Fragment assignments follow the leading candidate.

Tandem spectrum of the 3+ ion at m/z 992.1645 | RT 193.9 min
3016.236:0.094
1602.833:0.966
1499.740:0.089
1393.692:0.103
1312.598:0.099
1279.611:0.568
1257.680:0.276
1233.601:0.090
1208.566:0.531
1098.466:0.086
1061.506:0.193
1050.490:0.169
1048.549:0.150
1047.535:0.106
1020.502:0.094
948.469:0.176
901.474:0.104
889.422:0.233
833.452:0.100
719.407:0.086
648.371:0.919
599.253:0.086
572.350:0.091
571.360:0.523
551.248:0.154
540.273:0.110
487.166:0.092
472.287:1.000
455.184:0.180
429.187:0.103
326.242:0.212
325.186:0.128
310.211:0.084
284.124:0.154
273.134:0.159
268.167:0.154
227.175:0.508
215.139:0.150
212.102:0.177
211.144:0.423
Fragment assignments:
648.371: y6
719.407: y7
833.452: y8
948.469: y9
1047.535: y10
1257.680: y12
429.187: b3
599.253: b5-18
273.134: a2
268.167: internal-PGL
284.124: internal-PGE
310.211: internal-PIV
455.184: internal-PGENG
Leading candidate: NWQSTYPGENGLAVSLPIVDNAPGLFSK
Confidence in the match: 90%
PTMs: none | Precursor error: -5.2 ppm | Intensity explained: 27% | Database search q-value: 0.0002 | Neutral mass: 2973.472 Da | Residues the ladder does not order: N1-Q3, S4-L16, P17-I18, P23-K28

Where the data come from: Sample source (organism): Schistosoma mansoni. Sample conditions: material: male head; time: adult, 45 days after mouse infection; sex: male. Enzyme: trypsin.